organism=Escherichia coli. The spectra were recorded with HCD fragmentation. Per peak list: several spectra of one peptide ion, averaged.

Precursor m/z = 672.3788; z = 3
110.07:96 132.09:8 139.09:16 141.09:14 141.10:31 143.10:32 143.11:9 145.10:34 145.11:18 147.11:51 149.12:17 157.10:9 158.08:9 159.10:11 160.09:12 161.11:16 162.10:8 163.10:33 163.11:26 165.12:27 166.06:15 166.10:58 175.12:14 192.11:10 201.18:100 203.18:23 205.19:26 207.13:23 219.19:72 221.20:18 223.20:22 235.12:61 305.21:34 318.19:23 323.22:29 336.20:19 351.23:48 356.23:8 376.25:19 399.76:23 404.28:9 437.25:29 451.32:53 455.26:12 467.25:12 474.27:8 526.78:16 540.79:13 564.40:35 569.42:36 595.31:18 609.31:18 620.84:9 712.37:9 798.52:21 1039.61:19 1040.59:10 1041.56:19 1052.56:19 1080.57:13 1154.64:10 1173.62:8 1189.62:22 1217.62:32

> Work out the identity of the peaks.
110.07 [Imm-H], 305.21 [whole tag], 351.23 [y3 2+], 399.76 [y4 2+], 451.32 [y1], 467.25 [b5 2+], 540.79 [b6 2+], 564.40 [y2], 609.31 [b7 2+], 798.52 [y4], 1052.56 [a6], 1080.57 [b6], 1189.62 [a7], 1217.62 [b7]

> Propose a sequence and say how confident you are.
(+304.21)-TRPC(+57.02)NFHPHLK(+304.21) (confidence 99%)